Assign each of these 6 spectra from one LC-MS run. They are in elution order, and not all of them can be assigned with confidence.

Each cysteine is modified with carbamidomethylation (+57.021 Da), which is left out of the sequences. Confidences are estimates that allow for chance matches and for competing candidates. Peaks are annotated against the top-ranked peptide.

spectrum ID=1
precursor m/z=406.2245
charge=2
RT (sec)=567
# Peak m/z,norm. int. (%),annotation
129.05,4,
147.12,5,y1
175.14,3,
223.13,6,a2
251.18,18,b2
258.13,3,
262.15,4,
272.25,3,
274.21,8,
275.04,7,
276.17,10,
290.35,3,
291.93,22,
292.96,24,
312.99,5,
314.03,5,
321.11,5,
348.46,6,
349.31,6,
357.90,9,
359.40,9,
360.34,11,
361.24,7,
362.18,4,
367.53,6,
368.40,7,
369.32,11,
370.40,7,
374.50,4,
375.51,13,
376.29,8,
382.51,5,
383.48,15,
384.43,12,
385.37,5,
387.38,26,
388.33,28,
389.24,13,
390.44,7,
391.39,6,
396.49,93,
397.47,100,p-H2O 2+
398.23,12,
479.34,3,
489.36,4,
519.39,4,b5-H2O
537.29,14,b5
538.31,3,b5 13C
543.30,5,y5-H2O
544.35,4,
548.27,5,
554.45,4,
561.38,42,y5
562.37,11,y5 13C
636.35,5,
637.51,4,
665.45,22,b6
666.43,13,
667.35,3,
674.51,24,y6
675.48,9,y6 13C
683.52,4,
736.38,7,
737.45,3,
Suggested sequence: HLNTAQK
Estimated confidence: 90%

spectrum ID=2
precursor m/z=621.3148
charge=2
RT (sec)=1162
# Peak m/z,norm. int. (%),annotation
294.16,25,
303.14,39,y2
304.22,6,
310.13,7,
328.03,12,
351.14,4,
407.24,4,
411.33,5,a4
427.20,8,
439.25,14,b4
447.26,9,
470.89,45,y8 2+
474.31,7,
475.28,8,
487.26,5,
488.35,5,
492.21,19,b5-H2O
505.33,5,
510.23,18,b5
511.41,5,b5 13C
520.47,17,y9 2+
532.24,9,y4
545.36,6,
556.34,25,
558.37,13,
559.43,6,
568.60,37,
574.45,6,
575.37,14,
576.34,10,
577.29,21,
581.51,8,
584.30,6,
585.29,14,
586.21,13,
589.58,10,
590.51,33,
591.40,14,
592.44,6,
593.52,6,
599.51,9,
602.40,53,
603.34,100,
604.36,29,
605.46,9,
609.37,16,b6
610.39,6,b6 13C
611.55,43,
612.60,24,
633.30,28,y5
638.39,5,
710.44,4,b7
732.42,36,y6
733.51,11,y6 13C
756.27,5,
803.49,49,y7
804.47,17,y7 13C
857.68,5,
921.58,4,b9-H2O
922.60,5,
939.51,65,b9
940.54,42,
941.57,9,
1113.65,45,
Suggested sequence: TTVHAVTNDQR
Estimated confidence: 99%

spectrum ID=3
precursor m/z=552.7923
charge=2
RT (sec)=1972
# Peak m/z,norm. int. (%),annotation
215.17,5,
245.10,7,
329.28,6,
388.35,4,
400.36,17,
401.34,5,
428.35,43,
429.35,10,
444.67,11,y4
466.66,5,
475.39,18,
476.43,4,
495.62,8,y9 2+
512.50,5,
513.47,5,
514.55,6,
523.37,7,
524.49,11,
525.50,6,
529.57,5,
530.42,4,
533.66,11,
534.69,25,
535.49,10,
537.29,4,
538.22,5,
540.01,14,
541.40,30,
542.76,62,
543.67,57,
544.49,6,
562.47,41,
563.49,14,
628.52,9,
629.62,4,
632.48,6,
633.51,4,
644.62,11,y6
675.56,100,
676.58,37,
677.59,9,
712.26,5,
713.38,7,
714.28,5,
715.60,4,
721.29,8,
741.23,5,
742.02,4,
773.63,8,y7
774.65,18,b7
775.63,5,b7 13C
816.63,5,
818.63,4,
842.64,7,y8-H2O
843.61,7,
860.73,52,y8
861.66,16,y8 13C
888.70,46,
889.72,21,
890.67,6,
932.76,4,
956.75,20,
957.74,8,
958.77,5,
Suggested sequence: DESESIILAK
Estimated confidence: 98%

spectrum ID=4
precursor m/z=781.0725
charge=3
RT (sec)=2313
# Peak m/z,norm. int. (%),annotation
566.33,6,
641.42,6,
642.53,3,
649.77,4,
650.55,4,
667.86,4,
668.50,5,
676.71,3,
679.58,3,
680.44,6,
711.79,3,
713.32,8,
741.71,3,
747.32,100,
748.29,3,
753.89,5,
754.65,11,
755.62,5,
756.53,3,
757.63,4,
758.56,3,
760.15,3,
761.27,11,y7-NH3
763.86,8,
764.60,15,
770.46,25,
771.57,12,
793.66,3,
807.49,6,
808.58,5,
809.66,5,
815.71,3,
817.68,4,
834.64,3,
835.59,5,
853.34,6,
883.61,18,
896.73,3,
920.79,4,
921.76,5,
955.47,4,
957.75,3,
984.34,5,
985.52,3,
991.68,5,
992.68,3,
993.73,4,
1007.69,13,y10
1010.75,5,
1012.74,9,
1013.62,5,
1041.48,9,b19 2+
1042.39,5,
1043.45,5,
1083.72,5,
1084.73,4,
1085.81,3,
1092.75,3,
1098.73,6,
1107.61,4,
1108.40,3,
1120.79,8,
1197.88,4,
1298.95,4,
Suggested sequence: KENLNLIVCHLGN[Deamidated]GASISCIK
Estimated confidence: 95%

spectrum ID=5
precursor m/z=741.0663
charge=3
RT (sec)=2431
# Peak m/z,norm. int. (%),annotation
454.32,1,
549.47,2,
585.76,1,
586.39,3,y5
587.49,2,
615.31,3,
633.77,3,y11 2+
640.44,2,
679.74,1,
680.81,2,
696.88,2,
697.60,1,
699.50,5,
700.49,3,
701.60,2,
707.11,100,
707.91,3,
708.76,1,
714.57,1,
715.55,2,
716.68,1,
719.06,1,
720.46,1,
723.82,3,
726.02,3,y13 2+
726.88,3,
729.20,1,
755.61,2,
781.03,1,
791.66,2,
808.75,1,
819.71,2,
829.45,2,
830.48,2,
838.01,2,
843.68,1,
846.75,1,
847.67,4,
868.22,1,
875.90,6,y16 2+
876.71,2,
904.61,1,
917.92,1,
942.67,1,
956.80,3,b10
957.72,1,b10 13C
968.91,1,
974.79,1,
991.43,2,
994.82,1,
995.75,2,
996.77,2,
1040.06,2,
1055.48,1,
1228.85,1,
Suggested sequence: SVVSVIEGGQPIILENPEGQR
Estimated confidence: 90%

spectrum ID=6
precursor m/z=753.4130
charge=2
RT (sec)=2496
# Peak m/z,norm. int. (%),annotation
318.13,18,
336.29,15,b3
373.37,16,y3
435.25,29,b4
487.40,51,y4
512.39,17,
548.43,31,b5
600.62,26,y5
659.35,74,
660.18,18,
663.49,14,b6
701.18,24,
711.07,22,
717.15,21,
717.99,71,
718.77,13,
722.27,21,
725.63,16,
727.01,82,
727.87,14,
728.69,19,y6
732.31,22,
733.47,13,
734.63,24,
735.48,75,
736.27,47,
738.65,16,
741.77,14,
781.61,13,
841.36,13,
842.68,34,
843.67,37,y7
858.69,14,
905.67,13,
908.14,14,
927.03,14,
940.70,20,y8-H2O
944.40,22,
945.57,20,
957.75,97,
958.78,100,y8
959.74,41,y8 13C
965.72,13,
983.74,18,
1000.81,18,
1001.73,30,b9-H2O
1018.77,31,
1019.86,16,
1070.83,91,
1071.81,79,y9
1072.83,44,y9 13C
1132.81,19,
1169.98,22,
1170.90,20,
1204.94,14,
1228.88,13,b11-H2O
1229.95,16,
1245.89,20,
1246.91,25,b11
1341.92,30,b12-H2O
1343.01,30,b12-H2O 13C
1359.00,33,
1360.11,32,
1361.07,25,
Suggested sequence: STFVLDN[Deamidated]QLNLLK
Estimated confidence: 80%
Could also be: STFVLDNQ[Deamidated]LNLLK, 20%
The fragments leave the site open.

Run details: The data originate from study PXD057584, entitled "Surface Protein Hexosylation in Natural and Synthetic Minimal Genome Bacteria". Species listed for the study: Mycoplasmoides genitalium G37 and Mycoplasma mycoides subsp. capri str. GM12. The study tests whether the surface protein hexosylation system, which uses hexoses cleaved from exogenous oligosaccharides, is conserved in minimal-genome mycoplasmas, including the synthetic minimal bacterium JCVI-Syn3A. Membrane-enriched proteins were digested and analysed by LC-MS/MS to find hexosylated peptides and sites. Sample details: strain: JCVI-Syn3A; material: membrane-enriched cell fraction; genotype: synthetic minimal genome; medium: SP4 medium with 3 mg/mL maltose; time: stationary phase; extract: trypsin/Lys-C digest, C18 cleanup. The proteins had been digested by trypsin. The instrument in this experiment was LTQ Orbitrap Velos Pro. Expect fragment mass errors of up to 0.5 m/z.